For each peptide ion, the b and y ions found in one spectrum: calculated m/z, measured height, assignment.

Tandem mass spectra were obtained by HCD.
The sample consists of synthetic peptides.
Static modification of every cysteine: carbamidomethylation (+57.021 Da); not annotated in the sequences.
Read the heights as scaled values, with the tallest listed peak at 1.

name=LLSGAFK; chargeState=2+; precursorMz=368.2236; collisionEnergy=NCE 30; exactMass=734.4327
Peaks
147.113;0.200 = y1
227.175;0.130 = b2
294.181;0.360 = y2
365.218;0.080 = y3
422.240;0.120 = y4
509.272;1.000 = y5
622.356;0.420 = y6

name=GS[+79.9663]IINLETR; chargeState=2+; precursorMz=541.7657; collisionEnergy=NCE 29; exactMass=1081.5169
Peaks
175.119;0.030 = y1
225.027;0.010 = b2
276.167;0.150 = y2
373.214;0.020 = y6^2
405.209;0.210 = y3
518.293;0.240 = y4
632.336;1.000 = y5
745.420;0.800 = y6
858.504;0.030 = y7

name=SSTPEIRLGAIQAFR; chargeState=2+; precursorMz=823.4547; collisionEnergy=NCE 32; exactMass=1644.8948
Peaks
175.071;0.085 = b2
175.119;0.746 = y1
276.119;0.034 = b3
322.187;0.068 = y2
393.224;0.085 = y3
502.214;0.051 = b5
516.309;0.051 = y9^2
521.283;0.102 = y4
572.851;1.000 = y10^2
615.298;0.034 = b6
634.367;0.051 = y5
662.865;0.017 = b13^2
685.899;0.322 = y12^2
705.404;0.085 = y6
736.423;0.051 = y13^2
762.426;0.458 = y7
771.400;0.136 = b7
875.510;0.407 = y8
884.484;0.017 = b8
1012.542;0.085 = b10
1125.626;0.102 = b11
1253.685;0.102 = b12
1324.722;0.102 = b13
1471.790;0.136 = b14

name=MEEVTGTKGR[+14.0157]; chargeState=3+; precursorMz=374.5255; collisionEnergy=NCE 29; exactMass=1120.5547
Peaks
187.629;0.020 = y3^2
189.135;0.060 = y1
238.153;0.050 = y4^2
246.156;0.170 = y2
261.090;0.090 = b2
266.664;0.130 = y5^2
317.188;0.600 = y6^2
366.722;0.300 = y7^2
374.251;0.200 = y3
390.133;0.020 = b3
431.243;0.200 = y8^2
475.299;0.160 = y4
495.764;0.210 = y9^2
532.320;0.630 = y5
633.368;1.000 = y6
732.436;0.240 = y7
861.479;0.020 = y8

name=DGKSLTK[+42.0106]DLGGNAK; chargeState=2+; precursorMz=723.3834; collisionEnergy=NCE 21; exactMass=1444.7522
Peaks
147.113;0.030 = y1
218.150;0.040 = y2
301.151;0.240 = b3
332.193;0.030 = y3
388.183;0.150 = b4
389.214;0.030 = y4
446.236;0.170 = y5
501.267;0.200 = b5
559.320;0.390 = y6
602.314;0.130 = b6
637.359;0.190 = y12^2
650.331;0.040 = b13^2
665.870;1.000 = y13^2
674.347;0.220 = y7
772.420;0.120 = b7
844.452;0.230 = y8
887.447;0.340 = b8
945.500;0.380 = y9
1058.584;0.190 = y10
1145.616;0.610 = y11
1228.617;0.100 = b12
1299.654;0.100 = b13

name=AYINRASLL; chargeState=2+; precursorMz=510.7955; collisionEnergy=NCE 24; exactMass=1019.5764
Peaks
132.102;0.340 = y1
235.108;0.620 = b2
245.186;0.250 = y2
332.218;0.040 = y3
348.192;0.100 = b3
388.706;0.140 = b7^2
393.745;0.220 = y7^2
403.255;0.030 = y4
445.248;0.190 = b8^2
462.235;0.010 = b4
475.277;0.120 = y8^2
559.356;0.060 = y5
618.336;0.110 = b5
673.399;0.540 = y6
689.373;0.120 = b6
776.405;0.460 = b7
786.483;1.000 = y7
889.489;0.460 = b8
949.547;0.030 = y8

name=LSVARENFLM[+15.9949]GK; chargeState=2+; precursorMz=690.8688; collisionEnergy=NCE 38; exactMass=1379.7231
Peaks
147.113;0.360 = y1
201.123;0.220 = b2
204.134;0.930 = y2
300.192;0.030 = b3
351.170;0.380 = y3
371.229;0.020 = b4
385.711;0.060 = b7^2
459.246;0.070 = b8^2
464.254;0.060 = y4
527.330;0.130 = b5
590.811;0.020 = y10^2
611.322;0.020 = y5
634.327;0.050 = y11^2
656.373;0.080 = b6
770.416;0.450 = b7
854.408;0.030 = y7
917.484;1.000 = b8
1030.568;0.610 = b9
1081.546;0.030 = y9
1177.603;0.050 = b10
1180.614;0.020 = y10
1234.625;0.020 = b11
1267.646;0.020 = y11

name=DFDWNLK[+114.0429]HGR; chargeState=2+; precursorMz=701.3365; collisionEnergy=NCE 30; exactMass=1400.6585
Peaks
175.119;0.120 = y1
232.140;0.400 = y2
263.103;0.310 = b2
362.714;0.040 = y5^2
369.199;0.840 = y3
378.130;0.460 = b3
419.736;0.120 = y6^2
512.775;0.850 = y7^2
564.209;0.110 = b4
570.289;0.660 = y8^2
611.337;0.800 = y4
643.823;0.380 = y9^2
678.252;0.100 = b5
724.421;0.580 = y5
791.336;0.110 = b6
838.464;1.000 = y6
1024.544;0.400 = y7
1033.474;0.050 = b7
1139.570;0.360 = y8
1170.533;0.050 = b8